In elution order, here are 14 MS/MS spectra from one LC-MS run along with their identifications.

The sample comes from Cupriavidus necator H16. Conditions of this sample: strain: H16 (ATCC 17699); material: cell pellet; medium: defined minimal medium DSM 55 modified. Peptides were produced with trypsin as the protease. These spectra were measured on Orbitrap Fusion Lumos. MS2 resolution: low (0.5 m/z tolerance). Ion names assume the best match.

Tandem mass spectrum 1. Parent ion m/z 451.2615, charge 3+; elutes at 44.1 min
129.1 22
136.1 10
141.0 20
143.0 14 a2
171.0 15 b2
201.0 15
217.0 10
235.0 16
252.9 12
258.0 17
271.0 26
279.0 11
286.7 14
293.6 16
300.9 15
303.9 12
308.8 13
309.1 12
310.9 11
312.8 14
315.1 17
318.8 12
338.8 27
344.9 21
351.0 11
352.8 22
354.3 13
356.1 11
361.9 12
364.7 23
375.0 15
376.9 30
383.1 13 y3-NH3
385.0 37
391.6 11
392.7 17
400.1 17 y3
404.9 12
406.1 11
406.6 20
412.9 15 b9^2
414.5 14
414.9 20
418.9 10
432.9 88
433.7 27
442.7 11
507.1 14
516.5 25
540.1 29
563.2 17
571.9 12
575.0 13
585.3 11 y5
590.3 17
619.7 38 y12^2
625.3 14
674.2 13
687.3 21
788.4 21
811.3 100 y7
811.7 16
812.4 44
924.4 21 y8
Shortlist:
* LGGAELPEGKKPR: 98%
Theoretical neutral mass: 1350.7619 Da; Intensity explained: 19%; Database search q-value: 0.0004; Protein match: oligopeptidase A (dcp, Q0KBW6); Location: 145-157; Protein's organism: Cupriavidus necator

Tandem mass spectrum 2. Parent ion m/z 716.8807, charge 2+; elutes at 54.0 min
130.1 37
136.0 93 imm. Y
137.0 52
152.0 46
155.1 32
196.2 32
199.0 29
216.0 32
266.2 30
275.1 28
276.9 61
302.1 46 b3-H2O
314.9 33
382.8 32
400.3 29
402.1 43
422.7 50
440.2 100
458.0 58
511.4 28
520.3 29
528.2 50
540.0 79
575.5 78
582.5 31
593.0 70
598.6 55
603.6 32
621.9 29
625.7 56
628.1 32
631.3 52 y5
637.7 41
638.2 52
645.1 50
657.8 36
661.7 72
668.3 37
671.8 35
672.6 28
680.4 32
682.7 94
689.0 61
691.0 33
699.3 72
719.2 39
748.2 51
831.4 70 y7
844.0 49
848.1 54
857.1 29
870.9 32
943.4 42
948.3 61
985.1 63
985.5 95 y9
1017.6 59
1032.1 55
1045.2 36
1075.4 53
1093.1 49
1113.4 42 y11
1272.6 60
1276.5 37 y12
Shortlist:
* GVYGAPGISAEQRK: 90%
Theoretical neutral mass: 1431.7470 Da; Intensity explained: 14%; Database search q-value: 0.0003; Protein match: Probable extra-cytoplasmic solute receptor,putative component of transport system, tripartite tricarboxylate transport (TTT) family (H16_A3718, Q0K5E7); Location: 253-266; Protein's organism: Cupriavidus necator

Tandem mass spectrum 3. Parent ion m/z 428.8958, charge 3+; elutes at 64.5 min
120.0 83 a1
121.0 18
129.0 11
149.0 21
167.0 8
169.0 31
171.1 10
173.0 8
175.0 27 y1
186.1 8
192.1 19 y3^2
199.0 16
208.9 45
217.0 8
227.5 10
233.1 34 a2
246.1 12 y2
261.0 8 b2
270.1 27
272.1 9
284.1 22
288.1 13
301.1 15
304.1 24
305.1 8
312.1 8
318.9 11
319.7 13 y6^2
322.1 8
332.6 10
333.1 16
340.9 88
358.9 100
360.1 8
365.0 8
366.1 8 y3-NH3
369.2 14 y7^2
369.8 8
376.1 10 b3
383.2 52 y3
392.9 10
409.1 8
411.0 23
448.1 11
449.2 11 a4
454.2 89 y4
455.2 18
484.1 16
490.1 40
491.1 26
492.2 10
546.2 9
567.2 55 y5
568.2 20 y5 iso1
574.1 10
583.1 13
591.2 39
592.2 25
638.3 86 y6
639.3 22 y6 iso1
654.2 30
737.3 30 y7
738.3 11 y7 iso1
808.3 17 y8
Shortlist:
* M[Oxidation]LDTAVALAHAR: 99%
Theoretical neutral mass: 1283.6656 Da; Intensity explained: 42%; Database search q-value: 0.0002

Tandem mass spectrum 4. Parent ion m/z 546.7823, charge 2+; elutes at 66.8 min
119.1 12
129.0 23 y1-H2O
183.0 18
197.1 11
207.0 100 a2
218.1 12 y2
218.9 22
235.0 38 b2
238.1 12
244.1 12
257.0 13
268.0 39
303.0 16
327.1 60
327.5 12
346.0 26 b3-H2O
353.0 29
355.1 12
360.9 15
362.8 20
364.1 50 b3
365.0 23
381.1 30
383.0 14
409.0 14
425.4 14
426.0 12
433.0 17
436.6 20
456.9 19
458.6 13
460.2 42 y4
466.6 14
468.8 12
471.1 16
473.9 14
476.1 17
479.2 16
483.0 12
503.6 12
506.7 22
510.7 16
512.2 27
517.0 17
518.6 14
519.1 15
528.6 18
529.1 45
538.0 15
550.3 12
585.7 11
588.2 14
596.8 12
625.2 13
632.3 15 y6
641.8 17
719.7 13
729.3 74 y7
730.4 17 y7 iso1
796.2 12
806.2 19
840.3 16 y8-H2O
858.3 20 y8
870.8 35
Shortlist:
* SFEPTAIEAK: 98%
Theoretical neutral mass: 1091.5499 Da; Intensity explained: 32%; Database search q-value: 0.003; Protein match: Valine--tRNA ligase (valS, Q0K841); Location: 11-20; Protein's organism: Cupriavidus necator

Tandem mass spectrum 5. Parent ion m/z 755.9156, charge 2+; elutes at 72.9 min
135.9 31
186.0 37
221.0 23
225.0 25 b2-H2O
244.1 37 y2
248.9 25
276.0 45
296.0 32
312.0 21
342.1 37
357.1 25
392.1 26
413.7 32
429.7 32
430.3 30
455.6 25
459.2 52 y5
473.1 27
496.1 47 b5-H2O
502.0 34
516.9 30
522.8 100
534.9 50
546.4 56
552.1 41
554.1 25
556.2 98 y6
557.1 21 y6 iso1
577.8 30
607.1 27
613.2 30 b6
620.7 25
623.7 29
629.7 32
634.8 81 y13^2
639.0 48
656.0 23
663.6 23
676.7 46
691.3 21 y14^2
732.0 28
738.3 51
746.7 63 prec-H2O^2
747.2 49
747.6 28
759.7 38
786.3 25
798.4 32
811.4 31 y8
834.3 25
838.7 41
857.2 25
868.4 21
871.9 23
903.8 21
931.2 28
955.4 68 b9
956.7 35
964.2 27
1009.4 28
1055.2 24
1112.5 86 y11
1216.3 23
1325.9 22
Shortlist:
* ELGVDVSRVPGTGPK: 99%
Theoretical neutral mass: 1509.8151 Da; Intensity explained: 28%; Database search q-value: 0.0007

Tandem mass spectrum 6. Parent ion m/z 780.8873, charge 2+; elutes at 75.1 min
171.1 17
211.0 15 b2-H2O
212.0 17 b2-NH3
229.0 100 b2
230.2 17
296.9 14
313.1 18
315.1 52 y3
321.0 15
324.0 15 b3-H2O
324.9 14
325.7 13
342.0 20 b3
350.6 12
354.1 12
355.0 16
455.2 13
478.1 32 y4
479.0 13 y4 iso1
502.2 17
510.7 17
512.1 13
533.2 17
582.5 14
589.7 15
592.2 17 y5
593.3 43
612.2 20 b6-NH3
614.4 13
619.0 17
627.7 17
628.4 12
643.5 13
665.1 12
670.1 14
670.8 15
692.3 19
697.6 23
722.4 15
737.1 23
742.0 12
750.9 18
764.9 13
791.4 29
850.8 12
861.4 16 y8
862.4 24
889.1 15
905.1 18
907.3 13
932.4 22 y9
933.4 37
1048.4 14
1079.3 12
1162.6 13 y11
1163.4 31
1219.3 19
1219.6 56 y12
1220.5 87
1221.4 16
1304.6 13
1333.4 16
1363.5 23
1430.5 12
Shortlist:
* NNLGDDAAVVNYPAK: 99%
Theoretical neutral mass: 1559.7580 Da; Intensity explained: 31%; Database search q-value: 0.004

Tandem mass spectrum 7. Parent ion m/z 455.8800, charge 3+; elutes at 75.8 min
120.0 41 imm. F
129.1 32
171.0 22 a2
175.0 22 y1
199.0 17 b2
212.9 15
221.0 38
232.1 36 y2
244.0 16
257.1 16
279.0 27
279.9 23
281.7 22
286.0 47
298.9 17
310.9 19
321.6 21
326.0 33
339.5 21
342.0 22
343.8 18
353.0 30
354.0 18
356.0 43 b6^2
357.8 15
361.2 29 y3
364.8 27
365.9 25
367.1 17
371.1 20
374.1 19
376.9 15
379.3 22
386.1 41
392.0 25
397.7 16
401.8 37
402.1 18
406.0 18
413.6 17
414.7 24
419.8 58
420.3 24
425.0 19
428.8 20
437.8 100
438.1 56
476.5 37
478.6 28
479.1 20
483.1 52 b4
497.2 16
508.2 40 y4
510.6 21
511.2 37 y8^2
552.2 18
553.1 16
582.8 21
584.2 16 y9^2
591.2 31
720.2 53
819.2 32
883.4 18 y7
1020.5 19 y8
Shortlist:
* PTFHVEM[Oxidation]FEGR: 99%
Theoretical neutral mass: 1364.6183 Da; Intensity explained: 22%; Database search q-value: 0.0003; Protein match: Tautomerase (H16_A2763, Q0K829); Location: 2-12; Protein's organism: Cupriavidus necator

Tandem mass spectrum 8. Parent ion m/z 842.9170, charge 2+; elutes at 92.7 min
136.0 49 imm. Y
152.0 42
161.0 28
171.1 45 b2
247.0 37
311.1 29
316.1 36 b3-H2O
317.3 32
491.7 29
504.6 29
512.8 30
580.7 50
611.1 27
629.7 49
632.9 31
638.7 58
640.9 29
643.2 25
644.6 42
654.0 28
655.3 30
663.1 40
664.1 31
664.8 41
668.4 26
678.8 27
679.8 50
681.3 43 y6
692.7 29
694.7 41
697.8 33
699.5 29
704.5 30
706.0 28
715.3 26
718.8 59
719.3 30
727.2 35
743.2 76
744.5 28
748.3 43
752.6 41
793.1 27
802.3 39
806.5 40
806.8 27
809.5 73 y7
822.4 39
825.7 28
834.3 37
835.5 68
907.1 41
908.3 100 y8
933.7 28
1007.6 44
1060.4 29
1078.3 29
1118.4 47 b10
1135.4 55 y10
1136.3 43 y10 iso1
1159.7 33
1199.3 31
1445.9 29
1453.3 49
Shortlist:
* LGYTDVQVQNFGTSR: 90%
Theoretical neutral mass: 1683.8216 Da; Intensity explained: 20%; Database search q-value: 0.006; Protein match: Protein-export membrane protein SecF (secF, Q0K730); Location: 71-85; Protein's organism: Cupriavidus necator

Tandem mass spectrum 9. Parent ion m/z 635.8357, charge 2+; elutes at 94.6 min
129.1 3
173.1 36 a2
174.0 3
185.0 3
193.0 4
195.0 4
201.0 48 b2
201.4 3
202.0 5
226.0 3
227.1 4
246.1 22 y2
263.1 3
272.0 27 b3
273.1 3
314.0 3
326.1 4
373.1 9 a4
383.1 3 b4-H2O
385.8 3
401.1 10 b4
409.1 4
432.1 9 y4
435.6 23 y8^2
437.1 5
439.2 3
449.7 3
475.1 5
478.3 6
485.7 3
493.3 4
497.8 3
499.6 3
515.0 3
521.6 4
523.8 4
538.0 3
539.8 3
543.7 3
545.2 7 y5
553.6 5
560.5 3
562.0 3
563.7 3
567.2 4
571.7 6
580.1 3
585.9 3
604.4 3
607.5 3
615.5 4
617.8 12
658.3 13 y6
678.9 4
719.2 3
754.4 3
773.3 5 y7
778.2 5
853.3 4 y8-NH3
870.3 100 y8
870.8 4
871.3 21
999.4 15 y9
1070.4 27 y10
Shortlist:
* SLAEPDLLADAR: 99%
Theoretical neutral mass: 1269.6565 Da; Intensity explained: 65%; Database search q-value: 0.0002

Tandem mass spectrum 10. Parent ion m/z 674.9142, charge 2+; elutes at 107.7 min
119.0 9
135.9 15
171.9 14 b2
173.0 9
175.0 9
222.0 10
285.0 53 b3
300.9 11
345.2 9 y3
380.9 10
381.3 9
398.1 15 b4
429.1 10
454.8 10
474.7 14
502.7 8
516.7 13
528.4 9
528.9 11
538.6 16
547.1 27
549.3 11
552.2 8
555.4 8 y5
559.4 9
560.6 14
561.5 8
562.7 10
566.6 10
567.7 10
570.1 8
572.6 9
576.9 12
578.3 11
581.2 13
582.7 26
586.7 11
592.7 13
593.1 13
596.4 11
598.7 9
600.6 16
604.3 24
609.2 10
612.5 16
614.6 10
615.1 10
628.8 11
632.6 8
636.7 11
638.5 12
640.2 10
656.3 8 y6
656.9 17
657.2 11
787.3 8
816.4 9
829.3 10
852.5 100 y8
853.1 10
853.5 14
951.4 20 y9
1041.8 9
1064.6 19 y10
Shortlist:
* NGLLVPVTPITPK: 99%
Theoretical neutral mass: 1347.8126 Da; Intensity explained: 28%; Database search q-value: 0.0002; Protein match: Sulfate adenylyltransferase subunit 2 (cysD, Q0K7E9); Location: 239-251; Protein's organism: Cupriavidus necator

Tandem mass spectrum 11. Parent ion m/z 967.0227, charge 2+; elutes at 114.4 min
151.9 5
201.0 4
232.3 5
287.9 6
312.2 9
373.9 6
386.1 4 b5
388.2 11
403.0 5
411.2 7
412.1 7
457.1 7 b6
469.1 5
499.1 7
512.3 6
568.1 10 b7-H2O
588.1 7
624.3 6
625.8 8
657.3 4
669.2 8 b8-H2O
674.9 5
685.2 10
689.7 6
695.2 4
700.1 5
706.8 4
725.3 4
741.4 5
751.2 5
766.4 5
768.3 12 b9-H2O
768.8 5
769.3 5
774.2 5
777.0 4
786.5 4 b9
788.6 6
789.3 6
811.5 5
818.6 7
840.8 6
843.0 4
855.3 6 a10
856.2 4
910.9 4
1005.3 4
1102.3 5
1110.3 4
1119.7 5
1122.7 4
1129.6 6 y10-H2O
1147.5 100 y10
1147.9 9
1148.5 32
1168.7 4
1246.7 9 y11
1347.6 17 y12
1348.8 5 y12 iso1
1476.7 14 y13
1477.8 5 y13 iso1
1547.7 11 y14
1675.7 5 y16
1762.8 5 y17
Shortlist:
* VASGAAETVPYITVTNLAR: 90%
Theoretical neutral mass: 1932.0316 Da; Intensity explained: 44%; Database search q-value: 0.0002; Protein match: 23S rRNA (guanosine-2'-O-)-methyltransferase RlmB (spoU, Q0K977); Location: 142-160; Protein's organism: Cupriavidus necator

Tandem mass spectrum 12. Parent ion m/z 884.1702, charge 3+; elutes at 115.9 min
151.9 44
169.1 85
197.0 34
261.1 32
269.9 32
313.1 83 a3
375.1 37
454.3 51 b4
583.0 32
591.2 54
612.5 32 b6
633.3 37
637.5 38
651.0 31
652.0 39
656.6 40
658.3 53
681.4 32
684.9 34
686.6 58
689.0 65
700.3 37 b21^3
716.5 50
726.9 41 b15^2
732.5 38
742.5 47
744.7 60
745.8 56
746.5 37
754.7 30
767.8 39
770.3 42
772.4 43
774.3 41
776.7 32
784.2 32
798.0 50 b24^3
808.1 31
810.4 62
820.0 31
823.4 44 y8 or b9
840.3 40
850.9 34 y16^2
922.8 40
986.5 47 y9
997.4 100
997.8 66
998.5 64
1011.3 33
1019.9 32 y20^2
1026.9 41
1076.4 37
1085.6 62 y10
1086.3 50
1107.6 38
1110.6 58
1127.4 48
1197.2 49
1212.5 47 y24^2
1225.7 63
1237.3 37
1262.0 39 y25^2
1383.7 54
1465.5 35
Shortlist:
* KVIISAPGGKDVDATIVYGVNHGVLK: 90%
Theoretical neutral mass: 2649.4854 Da; Intensity explained: 21%; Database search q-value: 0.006

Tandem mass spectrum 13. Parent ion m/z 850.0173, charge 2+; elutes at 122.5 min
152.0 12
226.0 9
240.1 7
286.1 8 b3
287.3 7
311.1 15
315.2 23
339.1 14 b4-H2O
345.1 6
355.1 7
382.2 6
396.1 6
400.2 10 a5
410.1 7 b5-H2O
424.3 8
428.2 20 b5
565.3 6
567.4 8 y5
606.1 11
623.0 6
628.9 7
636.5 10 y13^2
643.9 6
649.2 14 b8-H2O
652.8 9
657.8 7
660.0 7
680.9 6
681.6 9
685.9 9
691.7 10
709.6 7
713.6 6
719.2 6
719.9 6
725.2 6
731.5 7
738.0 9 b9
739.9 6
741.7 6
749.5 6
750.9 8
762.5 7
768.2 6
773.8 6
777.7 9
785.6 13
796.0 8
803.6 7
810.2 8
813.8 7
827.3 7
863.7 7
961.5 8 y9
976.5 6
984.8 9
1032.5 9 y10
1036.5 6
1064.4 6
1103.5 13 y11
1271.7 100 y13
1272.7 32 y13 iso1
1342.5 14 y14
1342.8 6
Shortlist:
* LATAAPAAAIPALVPVPR: 90%
Theoretical neutral mass: 1698.0192 Da; Intensity explained: 42%; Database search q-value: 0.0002

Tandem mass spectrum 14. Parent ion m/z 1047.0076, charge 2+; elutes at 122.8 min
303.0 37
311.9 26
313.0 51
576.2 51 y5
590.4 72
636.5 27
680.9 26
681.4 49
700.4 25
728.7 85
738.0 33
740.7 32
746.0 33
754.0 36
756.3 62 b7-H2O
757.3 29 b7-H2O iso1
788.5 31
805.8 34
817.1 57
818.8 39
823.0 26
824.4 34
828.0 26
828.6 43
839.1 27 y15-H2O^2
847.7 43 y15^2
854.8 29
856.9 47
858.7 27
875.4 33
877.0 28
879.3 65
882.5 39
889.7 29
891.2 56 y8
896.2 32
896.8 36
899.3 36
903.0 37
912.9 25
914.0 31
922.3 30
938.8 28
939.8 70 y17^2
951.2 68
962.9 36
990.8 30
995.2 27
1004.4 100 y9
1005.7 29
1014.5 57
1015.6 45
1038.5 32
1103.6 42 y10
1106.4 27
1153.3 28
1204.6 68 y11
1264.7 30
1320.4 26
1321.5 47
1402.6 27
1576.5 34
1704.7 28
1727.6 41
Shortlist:
* TLSPLDM[Oxidation]DTVLESVENTGR: 90%
Theoretical neutral mass: 2091.9994 Da; Intensity explained: 22%; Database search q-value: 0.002; Protein match: Acetoin:2,6-dichlorophenolindophenol oxidoreductase subunit beta (acoB, P27746); Location: 247-265; Protein's organism: Cupriavidus necator